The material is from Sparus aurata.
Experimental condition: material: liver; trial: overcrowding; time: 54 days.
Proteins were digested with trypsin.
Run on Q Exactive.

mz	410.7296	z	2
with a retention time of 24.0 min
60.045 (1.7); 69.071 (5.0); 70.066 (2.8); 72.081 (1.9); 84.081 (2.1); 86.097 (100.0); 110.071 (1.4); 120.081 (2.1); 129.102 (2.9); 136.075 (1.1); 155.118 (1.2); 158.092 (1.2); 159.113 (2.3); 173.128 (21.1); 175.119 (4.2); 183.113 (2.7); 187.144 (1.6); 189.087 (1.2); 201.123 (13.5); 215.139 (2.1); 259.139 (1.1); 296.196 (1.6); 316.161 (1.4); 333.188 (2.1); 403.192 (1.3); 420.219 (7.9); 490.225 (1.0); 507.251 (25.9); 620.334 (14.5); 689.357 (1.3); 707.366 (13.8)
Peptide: ISISSGTR - 0.99
Modified residues: none | Error: -0.5 ppm | Matched intensity: 89% | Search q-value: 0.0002 | Source protein: Keratin 18a, tandem duplicate 1 (LOC115585319, A0A671U6B7) | Location: 42-49 | Taxon: Sparus aurata
Peak labels: 60.045 is immonium S, 86.097 is immonium L/I, 158.092 is y1-NH3, 173.128 is a2, 175.119 is y1, 183.113 is b2-H2O, 201.123 is b2, 259.139 is y2-NH3, 296.196 is b3-H2O, 316.161 is y3-NH3, 333.188 is y3, 403.192 is y4-NH3, 420.219 is y4, 490.225 is y5-NH3, 507.251 is y5, 620.334 is y6, 689.357 is y7-H2O, 707.366 is y7